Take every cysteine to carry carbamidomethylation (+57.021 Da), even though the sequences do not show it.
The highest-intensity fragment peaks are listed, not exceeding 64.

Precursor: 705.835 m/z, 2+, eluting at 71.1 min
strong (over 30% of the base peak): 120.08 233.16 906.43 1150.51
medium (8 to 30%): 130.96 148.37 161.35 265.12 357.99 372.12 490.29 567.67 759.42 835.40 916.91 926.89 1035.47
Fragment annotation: [(490.29, "y4"), (835.40, "y7"), (906.43, "y8"), (1035.47, "y9"), (1150.51, "y10"), (233.16, "a2"), (120.08, "Imm-F")]
Peptide: LFDEADETLETK
Confidence in the match: good
Chemical formula: C61H95N13O25 | Backbone bonds with an ion: 5 of 11 | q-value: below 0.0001 | Source protein: Malonyl CoA-acyl carrier protein transacylase (fabD, P71019) | Protein positions: 32-43 | Species: Bacillus subtilis | Observed mass: 1409.655 Da | Order taken from the database: L1-F2, D6-T8, L9-K12

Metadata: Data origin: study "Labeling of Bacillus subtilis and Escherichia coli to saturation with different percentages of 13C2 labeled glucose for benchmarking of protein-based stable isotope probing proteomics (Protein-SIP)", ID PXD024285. The study covers Escherichia coli and Bacillus subtilis subsp. subtilis 6051-HGW. The sample: strain: ATCC 6051; material: cells; medium: Bacillus minimal medium with glucose; treatment: glucose-2-13C labeling; dose: 0% 13C2 glucose (natural abundance). Digested with trypsin. Which instrument and fragmentation? Q Exactive Plus and HCD.